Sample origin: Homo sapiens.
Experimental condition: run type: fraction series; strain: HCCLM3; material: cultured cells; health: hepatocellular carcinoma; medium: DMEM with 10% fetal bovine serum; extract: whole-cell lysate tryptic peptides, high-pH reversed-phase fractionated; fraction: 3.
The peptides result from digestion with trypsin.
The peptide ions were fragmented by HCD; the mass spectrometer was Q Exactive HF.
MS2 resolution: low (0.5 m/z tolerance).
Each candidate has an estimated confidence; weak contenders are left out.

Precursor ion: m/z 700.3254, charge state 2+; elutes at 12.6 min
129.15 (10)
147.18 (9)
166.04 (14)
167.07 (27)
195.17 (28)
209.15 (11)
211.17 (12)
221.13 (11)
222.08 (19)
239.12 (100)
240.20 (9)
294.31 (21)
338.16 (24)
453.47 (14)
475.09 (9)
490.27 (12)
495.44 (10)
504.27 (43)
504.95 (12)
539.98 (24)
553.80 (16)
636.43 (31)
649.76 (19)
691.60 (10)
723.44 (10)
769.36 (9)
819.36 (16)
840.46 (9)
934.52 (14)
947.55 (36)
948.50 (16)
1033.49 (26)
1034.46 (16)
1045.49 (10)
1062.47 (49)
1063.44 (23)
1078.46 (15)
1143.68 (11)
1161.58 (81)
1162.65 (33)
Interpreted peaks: none
Rank 1: not identified